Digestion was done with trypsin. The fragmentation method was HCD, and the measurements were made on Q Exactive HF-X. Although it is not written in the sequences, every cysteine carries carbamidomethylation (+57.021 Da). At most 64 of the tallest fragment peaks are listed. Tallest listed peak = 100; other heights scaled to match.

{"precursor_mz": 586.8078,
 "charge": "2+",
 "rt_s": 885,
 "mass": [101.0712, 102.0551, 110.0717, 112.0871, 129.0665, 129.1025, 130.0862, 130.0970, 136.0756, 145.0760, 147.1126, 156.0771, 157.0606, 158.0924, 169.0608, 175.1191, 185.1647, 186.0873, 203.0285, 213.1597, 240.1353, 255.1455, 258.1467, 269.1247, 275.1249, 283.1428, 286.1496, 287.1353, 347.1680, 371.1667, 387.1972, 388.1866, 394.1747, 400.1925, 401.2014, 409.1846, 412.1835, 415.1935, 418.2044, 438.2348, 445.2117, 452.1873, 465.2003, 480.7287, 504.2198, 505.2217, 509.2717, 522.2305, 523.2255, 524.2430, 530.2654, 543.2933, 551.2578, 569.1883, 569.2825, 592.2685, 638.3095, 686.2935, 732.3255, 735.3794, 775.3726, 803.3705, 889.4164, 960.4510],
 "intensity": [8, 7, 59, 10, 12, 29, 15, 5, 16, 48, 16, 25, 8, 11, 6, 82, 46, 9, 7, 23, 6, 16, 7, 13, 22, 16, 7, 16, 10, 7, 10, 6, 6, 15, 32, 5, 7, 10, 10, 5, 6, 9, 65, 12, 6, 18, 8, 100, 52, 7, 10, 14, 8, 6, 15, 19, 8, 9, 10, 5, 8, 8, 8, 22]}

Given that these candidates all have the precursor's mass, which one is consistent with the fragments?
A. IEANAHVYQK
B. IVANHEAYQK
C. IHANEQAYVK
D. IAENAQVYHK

Result: B, IVANHEAYQK. b and y ions matched to peaks: 4 for A, 13 for B, 4 for C and 2 for D.

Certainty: 0.99
Fragment ions: 147.1126 (y1), 438.2348 (y3), 509.2717 (y4), 638.3095 (y5), 775.3726 (y6), 388.1866 (y6++), 889.4164 (y7), 445.2117 (y7++), 960.4510 (y8), 480.7287 (y8++), 530.2654 (y9++), 213.1597 (b2), 735.3794 (b7), 129.1025 (y1-H2O), 130.0862 (y1-NH3), 258.1467 (y2-NH3), 185.1647 (a2), 452.1873 (internal-ANHE), 101.0712 (imm. Q), 102.0551 (imm. E), 110.0717 (imm. H), 136.0756 (imm. Y)